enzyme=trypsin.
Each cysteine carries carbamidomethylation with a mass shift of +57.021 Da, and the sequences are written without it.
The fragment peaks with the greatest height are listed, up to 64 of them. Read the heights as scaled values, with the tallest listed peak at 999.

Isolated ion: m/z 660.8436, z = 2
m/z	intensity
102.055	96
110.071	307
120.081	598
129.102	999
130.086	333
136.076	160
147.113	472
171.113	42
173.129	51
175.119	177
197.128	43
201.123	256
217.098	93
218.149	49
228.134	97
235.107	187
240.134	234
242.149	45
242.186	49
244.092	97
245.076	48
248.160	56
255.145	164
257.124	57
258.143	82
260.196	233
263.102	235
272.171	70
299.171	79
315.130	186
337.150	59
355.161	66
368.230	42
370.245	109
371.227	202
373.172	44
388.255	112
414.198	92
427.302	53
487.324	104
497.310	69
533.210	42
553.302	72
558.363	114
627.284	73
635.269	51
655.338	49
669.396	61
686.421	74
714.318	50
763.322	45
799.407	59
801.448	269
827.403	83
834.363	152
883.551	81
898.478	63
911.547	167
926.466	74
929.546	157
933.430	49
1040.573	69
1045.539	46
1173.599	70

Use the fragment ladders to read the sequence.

With m/z 660.8436 and charge 2+, the precursor has a neutral mass of 1319.673 Da.

y series, read from the C-terminus, starting from water plus a proton (19.018):
y1 147.113: +128.095 = K
y2 260.196: +113.083 = L/I
y3 388.255: +128.059 = Q
y4 487.324: +99.069 = V
y5 558.363: +71.039 = A
y6 686.421: +128.058 = Q
y7 801.448: +115.027 = D
y8 929.546: +128.098 = K
y10 1173.599: +244.053 = perhaps D + E (order unknown)
The whole peptide (MH+) lies 147.08 above the last y ion, matching F

In the b series, reading runs from the N-terminus and begins at a proton (1.007):
b2 263.102: +262.095 = perhaps D + F, or M + M (order unknown)
b(n) 635.269: +372.167 = maybe W + W
b(n) 763.322: +128.053 = Q
b(n) 834.363: +71.041 = A
b(n) 933.430: +99.067 = V
MH+ - H2O - last b ion: 369.24 = a gap, left open

Across the two ladders, b 263.102 to the complement of y 1173.599: 115.01 = D
Across the two ladders, b 263.102 to the complement of y 929.546: 129.04 = E

Match: FDEKDQAVQLK, calculated mass 1319.672 Da. The steps do not tell L from I, so the letters chosen there are not shown by the ladders.

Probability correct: 99%
Ion assignments: 102.055 = imm. E; 120.081 = imm. F; 129.102 = y1-H2O; 130.086 = y1-NH3; 147.113 = y1; 171.113 = internal-AV; 228.134 = internal-VQ; 235.107 = a2; 240.134 = internal-EK-H2O; 242.149 = internal-QL; 242.186 = y2-H2O; 244.092 = internal-DQ; 245.076 = internal-DE; 258.143 = internal-EK; 260.196 = y2; 263.102 = b2; 299.171 = internal-QAV; 315.130 = internal-DQA; 355.161 = internal-DEK-H2O; 370.245 = y3-H2O; 371.227 = y3-NH3; 373.172 = internal-DEK; 388.255 = y3; 414.198 = internal-DQAV; 487.324 = y4; 558.363 = y5; 635.269 = b5; 669.396 = y6-NH3; 686.421 = y6; 763.322 = b6; 801.448 = y7; 834.363 = b7; 929.546 = y8; 933.430 = b8; 1040.573 = y9-H2O; 1173.599 = y10